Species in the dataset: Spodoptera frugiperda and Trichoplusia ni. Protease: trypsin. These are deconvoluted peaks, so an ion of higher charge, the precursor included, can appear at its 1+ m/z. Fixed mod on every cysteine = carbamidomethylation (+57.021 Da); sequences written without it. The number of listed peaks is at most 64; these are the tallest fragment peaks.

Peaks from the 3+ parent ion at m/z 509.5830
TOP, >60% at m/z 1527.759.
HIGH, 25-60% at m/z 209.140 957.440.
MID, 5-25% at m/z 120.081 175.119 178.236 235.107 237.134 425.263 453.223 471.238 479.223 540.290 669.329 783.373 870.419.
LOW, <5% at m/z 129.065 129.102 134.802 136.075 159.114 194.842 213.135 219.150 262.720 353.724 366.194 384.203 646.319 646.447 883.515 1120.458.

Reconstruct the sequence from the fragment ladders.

A neutral mass of 1525.727 Da follows from the precursor at m/z 509.5830 with charge 3+.

The y ions, taken from the C-terminus, build up from water plus a proton (19.018):
y1 175.119: +156.101 = R
y3 425.263: +250.144 = a gap that fits H + L/I (order open)
y4 540.290: +115.027 = D
y5 669.329: +129.039 = E
y6 783.373: +114.044 = N
y7 870.419: +87.046 = S
y8 957.440: +87.021 = S
The last y ion falls 569.29 short of MH+, which corresponds to an unassigned stretch

For the b series, read from the N-terminus and start from a proton (1.007):
b2 237.134: +236.127 = a gap that fits H + V (order open)
b3 384.203: +147.069 = F
b4 471.238: +87.035 = S

Joining the ladders at b 471.238 and y 957.440: 99.06 = V

That gives [gap 236.127]FSVSSNED[gap 250.144]R; these steps do not settle the rest.

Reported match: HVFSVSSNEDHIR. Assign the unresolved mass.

The gap of 236.127 is HV, calculated 236.127.
The gap of 250.144 is HI, calculated 250.143.
Peptide mass: 1525.727 Da (calculated).

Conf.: 99%
Peak labels:
| m/z | ion |
|---|---|
| 120.081 | imm. F |
| 175.119 | y1 |
| 209.140 | a2 |
| 213.135 | y3^2 |
| 235.107 | int FS |
| 237.134 | b2 |
| 366.194 | b3-H2O |
| 384.203 | b3 |
| 425.263 | y3 |
| 453.223 | b4-H2O |
| 471.238 | b4 |
| 479.223 | y8^2 |
| 540.290 | y4 |
| 669.329 | y5 |
| 783.373 | y6 |
| 870.419 | y7 |
| 957.440 | y8 |